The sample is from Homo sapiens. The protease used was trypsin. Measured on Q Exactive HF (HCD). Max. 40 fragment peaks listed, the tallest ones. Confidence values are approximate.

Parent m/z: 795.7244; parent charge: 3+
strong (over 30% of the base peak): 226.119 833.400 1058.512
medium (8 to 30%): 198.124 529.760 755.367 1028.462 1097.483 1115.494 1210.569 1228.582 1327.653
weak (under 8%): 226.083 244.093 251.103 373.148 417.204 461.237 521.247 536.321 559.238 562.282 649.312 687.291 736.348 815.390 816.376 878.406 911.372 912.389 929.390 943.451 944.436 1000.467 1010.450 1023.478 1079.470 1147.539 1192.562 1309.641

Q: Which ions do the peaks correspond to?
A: {"y4": 461.237, "y5": 562.282, "y6": 649.312, "y7": 736.348, "y8": 833.400, "y8^2+": 417.204, "y10": 1058.512, "y10^2+": 529.760, "b2": 244.093, "b7": 929.390, "b8": 1028.462, "b9": 1115.494, "b10": 1228.582, "b11": 1327.653, "y8-18": 815.390, "y8-17": 816.376, "y9-18": 943.451, "y9-17": 944.436, "y10-17^2+": 521.247, "b2-18": 226.083, "b3-18": 373.148, "b8-18": 1010.450, "b9-18": 1097.483, "b10-18": 1210.569, "b11-18": 1309.641, "a8": 1000.467, "internal-PQ-28": 198.124, "internal-PQ": 226.119, "internal-PSSTGE": 559.238}

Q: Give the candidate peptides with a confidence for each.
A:
  ENFC[Propionamide]NIHVSLVPQPSSTGEQK [0.99]

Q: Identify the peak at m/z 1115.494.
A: Ion b9 is the peak at m/z 1115.494: the first 9 residues (ENFCNIHVS), charge 1+.

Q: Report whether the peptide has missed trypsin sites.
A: No site was missed.

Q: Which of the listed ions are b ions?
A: b2, b7, b8, b9, b10 and b11.